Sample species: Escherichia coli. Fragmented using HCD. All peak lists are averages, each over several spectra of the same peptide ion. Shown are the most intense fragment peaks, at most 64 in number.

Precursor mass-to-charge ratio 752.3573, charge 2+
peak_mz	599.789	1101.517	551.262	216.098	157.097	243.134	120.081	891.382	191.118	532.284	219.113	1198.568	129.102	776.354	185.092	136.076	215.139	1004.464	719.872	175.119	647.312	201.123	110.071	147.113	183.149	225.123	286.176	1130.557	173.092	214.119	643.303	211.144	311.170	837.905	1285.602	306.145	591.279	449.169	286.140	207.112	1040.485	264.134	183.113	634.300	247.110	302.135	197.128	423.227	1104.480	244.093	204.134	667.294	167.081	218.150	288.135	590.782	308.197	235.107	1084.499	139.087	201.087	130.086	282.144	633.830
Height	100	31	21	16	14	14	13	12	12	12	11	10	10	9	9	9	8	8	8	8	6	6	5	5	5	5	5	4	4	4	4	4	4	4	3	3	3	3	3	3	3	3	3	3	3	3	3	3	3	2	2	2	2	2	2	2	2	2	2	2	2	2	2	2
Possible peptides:
#1 AFSPPLDEDGNSVR | confident
Mods: none
Theoretical neutral mass: 1502.7001 Da
Explained intensity: 69%
Backbone bonds with an ion: 9 of 13
Protein match: Glutaminase 1 (glsA1, P77454)
Taxon: Escherichia coli
Stretches of unproven order: A1-F2, G10-V13
Annotated peaks:
| m/z | ion |
|---|---|
| 120.081 | immonium F |
| 157.097 | SP-CO internal |
| 167.081 | SP-H2O internal |
| 175.119 | y1 |
| 183.149 | PL-CO internal |
| 185.092 | SP internal |
| 191.118 | a2 |
| 207.112 | FS-CO internal |
| 211.144 | PL internal |
| 219.113 | b2 |
| 235.107 | FS internal |
| 264.134 | SPP-H2O internal |
| 282.144 | SPP internal |
| 288.135 | b3-H2O |
| 306.145 | b3 |
| 308.197 | PPL internal |
| 423.227 | PPLD internal |
| 532.284 | y5 |
| 551.262 | y10(2+) |
| 590.782 | y11-H2O(2+) |
| 591.279 | y11-NH3(2+) |
| 599.789 | y11(2+) |
| 634.300 | y12-H2O(2+) |
| 643.303 | y12(2+) |
| 647.312 | y6 |
| 667.294 | PPLDED internal |
| 776.354 | y7 |
| 891.382 | y8 |
| 1004.464 | y9 |
| 1084.499 | y10-NH3 |
| 1101.517 | y10 |
| 1198.568 | y11 |
| 1285.602 | y12 |